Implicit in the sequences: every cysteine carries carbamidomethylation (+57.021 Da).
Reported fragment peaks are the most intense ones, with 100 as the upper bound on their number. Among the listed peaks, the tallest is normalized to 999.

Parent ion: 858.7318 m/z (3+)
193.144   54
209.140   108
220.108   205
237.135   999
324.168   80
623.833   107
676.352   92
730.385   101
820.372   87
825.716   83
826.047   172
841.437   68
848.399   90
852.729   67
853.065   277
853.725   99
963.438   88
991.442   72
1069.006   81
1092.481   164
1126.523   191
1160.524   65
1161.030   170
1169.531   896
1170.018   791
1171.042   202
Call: VHSNGVSDEAEKTKEN(deam)GDAEESLK
How sure: fairly high
Mods: deamidation on N16
Chemical formula: C104H168N30O46
Calculated monoisotopic mass: 2573.1729 Da
Error: +0.3 ppm
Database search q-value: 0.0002
Peak assignments: b2 at 237.135 | y22^2 at 1169.531 | precursor-17^3 at 853.065 | y23^3+i at 826.047 | y22-17^2 at 1161.030 | y10 at 1092.481 | a2 at 209.140 | y6 at 676.352 | y8 at 848.399 | y9 at 963.438 | y23^3 at 825.716 | y20^2 at 1069.006 | b3 at 324.168 | precursor-18^3 at 852.729 | y22-18^2 at 1160.524

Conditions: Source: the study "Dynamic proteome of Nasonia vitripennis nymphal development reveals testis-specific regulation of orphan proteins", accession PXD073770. Origin (species): Nasonia vitripennis. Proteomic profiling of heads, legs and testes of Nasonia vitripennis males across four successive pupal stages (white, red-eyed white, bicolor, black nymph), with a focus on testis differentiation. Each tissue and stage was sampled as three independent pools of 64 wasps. Proteolysis was carried out with trypsin. Mass spectrometer used: Q Exactive HF.